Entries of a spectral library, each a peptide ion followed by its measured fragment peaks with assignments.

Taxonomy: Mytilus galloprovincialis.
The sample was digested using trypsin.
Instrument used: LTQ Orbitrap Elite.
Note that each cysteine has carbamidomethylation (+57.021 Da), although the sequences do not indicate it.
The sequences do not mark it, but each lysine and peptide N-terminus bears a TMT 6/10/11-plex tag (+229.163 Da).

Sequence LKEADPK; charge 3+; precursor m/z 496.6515
(259.27, 100)
(257.25, 90)
(473.33, 81) (y2)
(253.24, 74)
(858.49, 48)
(230.17, 45) (whole tag)
(1173.69, 19)
(1015.62, 18) (b5)
(857.49, 13)
(1330.82, 11)
(860.50, 11)
(1175.68, 8)
(259.26, 8)
(376.28, 8) (y1)
(1171.69, 8)
(255.25, 7)
(743.47, 6)
(315.26, 5) (a1)
(1177.69, 5)
(631.40, 5)
(1345.74, 5)
(188.16, 5)
(343.25, 5) (b1)
(110.07, 4)
(386.26, 4)
(472.33, 3)
(786.45, 3)
(1343.13, 3)
(1104.65, 3)
(315.20, 3)
(317.20, 3)
(349.30, 3)
(542.39, 3)
(1083.79, 3)
(1172.68, 2)
(176.16, 2)
(700.51, 2) (b2)
(1337.03, 2)
(588.35, 2) (y3)
(175.12, 2)
(330.27, 2)
(788.52, 2)
(1366.45, 2)
(900.58, 2) (b4)
(1309.81, 2)
(141.10, 2)
(508.31, 2) (b5^2)
(665.41, 2)
(589.39, 2)
(570.35, 2) (y3-H2O)
(855.77, 2)
(1149.19, 2)
(1187.06, 2)
(1105.10, 2)
(1102.65, 2)
(671.43, 2)
(173.15, 2)
(1142.66, 2)
(229.17, 2)
(659.39, 2) (y4)
(814.47, 1)
(301.19, 1)
(867.17, 1)
(742.47, 1)
Est. probability: 99%

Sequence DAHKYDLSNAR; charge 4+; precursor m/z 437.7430
(230.17, 100) (whole tag)
(445.79, 68)
(416.23, 68) (b2)
(345.20, 36) (b1)
(110.07, 36)
(447.23, 34) (y4)
(560.31, 29) (y5)
(251.25, 27)
(255.26, 27)
(261.27, 26)
(259.27, 26)
(675.34, 26) (y6)
(388.24, 25) (a2)
(838.40, 22) (y7)
(136.08, 21) (immonium Y)
(330.27, 17)
(175.12, 14) (y1)
(376.27, 13)
(263.15, 10)
(636.35, 10) (internal KYD)
(360.20, 7) (y3)
(570.32, 6)
(158.09, 6) (y1-NH3)
(491.30, 6)
(246.16, 6) (y2)
(273.21, 6)
(553.29, 5) (b3)
(313.24, 5)
(202.08, 5) (internal SN)
(277.15, 4) (b3^2)
(229.13, 4) (y2-NH3)
(201.12, 4) (internal LS)
(343.17, 4) (y3-NH3)
(229.17, 3)
(209.10, 3) (internal AH)
(430.20, 3) (y4-NH3)
(386.26, 3)
(188.16, 3)
(455.78, 3) (b4^2)
(251.10, 2) (internal YD-CO)
(279.10, 2) (internal YD)
(141.10, 2)
(112.09, 2) (immonium R-NH3)
(120.08, 2)
Est. probability: 99%